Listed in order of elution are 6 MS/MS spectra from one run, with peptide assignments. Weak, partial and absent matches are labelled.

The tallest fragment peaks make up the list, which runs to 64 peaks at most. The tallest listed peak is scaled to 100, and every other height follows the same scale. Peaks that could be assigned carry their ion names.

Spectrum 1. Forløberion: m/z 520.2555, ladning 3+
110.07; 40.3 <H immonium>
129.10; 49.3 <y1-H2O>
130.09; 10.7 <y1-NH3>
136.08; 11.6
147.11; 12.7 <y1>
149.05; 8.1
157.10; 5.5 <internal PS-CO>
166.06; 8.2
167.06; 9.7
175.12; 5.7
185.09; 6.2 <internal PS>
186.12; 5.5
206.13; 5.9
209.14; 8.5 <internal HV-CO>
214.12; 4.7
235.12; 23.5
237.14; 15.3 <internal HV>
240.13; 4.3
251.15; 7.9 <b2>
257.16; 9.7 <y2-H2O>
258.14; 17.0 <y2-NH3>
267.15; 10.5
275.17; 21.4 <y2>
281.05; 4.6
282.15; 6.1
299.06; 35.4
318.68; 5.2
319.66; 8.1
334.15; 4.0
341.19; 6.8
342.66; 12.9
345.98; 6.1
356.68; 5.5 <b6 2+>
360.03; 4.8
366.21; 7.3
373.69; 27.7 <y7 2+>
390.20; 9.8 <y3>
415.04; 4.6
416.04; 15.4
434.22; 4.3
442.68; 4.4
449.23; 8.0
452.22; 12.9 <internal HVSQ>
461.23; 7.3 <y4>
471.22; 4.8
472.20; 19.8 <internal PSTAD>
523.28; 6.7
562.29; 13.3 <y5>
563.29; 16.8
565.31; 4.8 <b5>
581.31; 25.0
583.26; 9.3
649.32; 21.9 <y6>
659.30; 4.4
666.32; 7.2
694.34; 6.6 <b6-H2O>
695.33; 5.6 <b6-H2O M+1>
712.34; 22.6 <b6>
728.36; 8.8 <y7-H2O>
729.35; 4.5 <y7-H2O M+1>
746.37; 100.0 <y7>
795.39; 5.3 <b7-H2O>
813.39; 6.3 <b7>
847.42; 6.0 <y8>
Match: LHVSQM[Oxidation]TPSTADQK
Match confidence: likely
Alternative assignments: LH[Oxidation]VSQMTPSTADQK (long shot)
The fragments leave the site open.

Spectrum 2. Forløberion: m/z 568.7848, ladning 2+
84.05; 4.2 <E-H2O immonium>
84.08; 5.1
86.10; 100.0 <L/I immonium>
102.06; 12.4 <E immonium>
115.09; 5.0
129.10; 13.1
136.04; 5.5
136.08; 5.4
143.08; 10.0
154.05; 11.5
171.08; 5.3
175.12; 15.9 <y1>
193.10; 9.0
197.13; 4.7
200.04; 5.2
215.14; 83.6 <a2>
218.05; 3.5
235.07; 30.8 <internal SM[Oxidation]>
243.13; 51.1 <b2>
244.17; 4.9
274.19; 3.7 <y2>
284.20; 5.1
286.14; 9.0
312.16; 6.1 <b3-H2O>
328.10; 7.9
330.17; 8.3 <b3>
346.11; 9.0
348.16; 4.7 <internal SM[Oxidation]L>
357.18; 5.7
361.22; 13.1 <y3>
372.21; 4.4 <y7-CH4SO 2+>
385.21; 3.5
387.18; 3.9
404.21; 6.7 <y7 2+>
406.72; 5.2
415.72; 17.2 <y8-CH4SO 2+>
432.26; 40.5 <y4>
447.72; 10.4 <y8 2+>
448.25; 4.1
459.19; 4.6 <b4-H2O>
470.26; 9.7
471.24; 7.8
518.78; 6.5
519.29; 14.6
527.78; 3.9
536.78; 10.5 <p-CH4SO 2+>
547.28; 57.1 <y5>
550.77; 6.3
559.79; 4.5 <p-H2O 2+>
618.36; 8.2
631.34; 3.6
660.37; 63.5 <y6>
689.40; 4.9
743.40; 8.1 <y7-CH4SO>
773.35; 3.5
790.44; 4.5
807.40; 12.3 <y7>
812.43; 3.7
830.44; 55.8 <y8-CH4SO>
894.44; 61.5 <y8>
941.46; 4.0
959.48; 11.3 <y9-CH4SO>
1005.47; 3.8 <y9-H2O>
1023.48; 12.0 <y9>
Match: LESM[Oxidation]LDASVR
Match confidence: near certain
Calculated mass: 1135.5543 Da | Precursor mass error: +0.6 ppm | Explained intensity: 76% | Residues whose order the peaks leave open: none
Likely also present: SGKDNAEAAATAVAATTR, 3+, precursor 568.96. Ions: 448.25 (y4), 519.29 (y5), 618.36 (y6), 689.40 (y7), 773.35 (b8), 790.44 (y8)

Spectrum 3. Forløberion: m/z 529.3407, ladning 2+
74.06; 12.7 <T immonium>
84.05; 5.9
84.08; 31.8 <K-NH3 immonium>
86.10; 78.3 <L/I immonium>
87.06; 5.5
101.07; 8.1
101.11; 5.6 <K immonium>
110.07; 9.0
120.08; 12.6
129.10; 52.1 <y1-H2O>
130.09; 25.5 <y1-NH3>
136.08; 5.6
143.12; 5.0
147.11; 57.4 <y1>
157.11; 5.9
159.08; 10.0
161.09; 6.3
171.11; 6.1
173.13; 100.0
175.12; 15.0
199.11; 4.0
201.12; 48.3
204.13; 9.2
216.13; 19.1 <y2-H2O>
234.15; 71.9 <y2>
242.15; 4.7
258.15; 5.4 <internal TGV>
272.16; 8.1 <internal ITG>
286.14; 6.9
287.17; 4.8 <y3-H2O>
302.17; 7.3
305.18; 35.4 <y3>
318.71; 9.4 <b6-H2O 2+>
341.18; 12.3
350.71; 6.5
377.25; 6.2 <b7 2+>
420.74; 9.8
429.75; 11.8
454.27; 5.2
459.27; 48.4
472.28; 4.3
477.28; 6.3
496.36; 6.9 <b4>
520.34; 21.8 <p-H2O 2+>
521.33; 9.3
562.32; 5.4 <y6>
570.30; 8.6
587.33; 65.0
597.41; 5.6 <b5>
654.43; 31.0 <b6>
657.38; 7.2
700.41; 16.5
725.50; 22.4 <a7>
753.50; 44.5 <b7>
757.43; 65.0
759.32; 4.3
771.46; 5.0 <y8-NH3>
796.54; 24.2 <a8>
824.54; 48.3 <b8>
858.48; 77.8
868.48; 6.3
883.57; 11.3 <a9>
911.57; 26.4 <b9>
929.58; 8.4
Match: RILITGVASK
Match confidence: near certain
Calculated mass: 1056.6655 Da | Precursor mass error: +1.2 ppm | Explained intensity: 51% | Residues whose order the peaks leave open: R1-I4
Likely also present: SLTGLQGQVR, 2+, precursor 529.80. Ions: 175.12 (y1), 201.12 (b2), 302.17 (b3), 459.27 (y4), 472.28 (b5), 587.33 (y5), 700.41 (y6), 757.43 (y7), 858.48 (y8)

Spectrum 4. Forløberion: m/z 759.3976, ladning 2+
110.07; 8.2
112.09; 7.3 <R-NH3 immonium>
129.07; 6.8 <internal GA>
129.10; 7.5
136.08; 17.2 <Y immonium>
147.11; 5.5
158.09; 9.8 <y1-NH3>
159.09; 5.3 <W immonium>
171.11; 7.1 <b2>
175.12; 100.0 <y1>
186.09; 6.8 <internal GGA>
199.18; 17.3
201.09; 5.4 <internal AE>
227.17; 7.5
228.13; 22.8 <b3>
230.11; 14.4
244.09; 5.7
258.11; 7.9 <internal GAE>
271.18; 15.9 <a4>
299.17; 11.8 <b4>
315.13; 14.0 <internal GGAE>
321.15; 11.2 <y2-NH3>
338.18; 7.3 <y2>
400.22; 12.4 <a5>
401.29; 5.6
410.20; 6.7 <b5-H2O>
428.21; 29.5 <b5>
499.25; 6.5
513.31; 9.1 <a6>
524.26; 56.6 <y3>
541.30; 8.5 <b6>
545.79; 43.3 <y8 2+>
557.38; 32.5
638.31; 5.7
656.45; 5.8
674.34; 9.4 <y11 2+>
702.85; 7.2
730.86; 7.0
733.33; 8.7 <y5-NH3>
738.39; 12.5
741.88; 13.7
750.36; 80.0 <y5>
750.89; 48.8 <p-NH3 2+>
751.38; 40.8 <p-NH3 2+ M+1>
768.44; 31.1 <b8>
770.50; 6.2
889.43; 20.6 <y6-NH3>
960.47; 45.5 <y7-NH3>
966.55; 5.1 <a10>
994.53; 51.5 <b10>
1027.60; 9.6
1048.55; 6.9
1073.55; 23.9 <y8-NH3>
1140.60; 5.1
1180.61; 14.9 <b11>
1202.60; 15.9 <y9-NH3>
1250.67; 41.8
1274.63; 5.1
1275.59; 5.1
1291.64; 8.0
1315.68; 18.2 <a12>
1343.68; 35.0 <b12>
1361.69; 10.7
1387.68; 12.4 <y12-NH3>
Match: LGGAEIARPEWYR
Match confidence: near certain
Calculated mass: 1516.7787 Da | Precursor mass error: +1.3 ppm | Explained intensity: 77% | Residues whose order the peaks leave open: L1-G2, A7-R8, P9-E10

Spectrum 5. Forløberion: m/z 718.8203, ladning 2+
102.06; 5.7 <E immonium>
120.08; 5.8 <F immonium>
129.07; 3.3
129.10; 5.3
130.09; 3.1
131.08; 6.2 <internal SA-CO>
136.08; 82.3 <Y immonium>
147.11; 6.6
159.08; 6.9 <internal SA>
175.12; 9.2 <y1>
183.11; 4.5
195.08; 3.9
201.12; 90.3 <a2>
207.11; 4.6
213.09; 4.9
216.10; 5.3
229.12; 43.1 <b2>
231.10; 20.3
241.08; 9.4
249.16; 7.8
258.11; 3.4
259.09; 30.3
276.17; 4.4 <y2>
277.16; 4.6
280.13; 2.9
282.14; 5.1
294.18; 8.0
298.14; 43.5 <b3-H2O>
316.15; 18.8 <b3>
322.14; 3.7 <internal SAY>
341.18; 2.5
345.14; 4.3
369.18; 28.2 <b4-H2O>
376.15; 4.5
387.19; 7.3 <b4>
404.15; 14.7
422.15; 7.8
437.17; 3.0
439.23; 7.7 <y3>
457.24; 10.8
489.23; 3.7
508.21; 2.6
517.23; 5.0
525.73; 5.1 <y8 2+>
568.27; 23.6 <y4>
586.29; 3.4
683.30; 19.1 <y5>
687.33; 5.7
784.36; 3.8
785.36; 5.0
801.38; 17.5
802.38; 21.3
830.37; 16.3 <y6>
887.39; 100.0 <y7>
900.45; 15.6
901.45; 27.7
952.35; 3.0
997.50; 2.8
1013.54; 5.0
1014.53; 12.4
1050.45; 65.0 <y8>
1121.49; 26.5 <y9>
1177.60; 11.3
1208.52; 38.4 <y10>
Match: DLSAYGFDEYTR
Match confidence: near certain
Calculated mass: 1435.6256 Da | Precursor mass error: +0.3 ppm | Explained intensity: 67% | Residues whose order the peaks leave open: D1-L2

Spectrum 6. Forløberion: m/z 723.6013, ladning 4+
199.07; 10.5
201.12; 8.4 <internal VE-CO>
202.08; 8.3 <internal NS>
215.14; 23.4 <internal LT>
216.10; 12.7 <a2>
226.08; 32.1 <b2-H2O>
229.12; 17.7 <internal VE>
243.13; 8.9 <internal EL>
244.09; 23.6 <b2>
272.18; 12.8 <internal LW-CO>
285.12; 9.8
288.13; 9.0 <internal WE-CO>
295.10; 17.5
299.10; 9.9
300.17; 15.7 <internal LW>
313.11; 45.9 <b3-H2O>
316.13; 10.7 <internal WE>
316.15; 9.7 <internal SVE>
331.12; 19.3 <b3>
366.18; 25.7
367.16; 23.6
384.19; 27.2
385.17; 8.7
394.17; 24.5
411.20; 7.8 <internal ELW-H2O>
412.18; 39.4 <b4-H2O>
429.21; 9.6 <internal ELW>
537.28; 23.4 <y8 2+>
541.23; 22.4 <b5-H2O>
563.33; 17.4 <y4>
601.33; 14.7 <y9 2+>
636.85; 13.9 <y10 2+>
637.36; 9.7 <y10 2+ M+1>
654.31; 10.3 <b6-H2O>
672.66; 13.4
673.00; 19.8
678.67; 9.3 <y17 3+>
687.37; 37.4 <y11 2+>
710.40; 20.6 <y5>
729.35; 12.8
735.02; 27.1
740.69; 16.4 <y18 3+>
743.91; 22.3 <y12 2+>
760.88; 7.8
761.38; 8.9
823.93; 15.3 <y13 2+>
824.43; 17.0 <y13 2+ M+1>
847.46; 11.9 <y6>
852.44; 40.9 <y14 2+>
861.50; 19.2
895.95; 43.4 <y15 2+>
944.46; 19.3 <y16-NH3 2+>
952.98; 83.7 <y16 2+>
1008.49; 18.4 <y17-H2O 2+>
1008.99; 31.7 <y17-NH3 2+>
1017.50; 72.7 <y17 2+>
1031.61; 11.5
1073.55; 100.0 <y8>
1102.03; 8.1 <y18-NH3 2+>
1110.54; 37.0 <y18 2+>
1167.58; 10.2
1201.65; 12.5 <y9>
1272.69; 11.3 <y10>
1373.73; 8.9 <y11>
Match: ENSVELWENSGC[Carbamidomethyl]LTAKPEHFFLQR
Match confidence: near certain
Calculated mass: 2890.3708 Da | Precursor mass error: +1.8 ppm | Explained intensity: 79% | Residues whose order the peaks leave open: E1-N2, V4-L6, P17-E18, F21-R24

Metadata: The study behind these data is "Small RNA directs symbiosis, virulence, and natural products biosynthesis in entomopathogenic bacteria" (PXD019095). The analysed material came from Photorhabdus laumondii. The protease here was trypsin. The instrument in this experiment was Q Exactive.